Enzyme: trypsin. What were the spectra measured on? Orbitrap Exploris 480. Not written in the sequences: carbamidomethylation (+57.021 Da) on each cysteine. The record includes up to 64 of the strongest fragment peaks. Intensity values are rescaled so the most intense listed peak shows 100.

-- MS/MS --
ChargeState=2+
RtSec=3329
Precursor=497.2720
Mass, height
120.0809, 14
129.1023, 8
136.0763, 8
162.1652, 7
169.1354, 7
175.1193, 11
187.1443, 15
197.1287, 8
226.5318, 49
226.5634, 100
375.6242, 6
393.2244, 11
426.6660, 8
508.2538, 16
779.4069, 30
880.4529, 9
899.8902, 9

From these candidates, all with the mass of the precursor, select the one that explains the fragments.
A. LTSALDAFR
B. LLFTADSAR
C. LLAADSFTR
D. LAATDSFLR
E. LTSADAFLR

A, i.e. LTSALDAFR. Compare the matched b and y ions: 5 for A, 2 for B, 2 for C, 2 for D and 3 for E.

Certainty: high, 99%
Fragment annotation: y(7) 779.4069, y(4) 508.2538, a(2) 187.1443, imm F 120.0809, y(1) 175.1193, y(3) 393.2244, y(8) 880.4529, b(2)-H2O 197.1287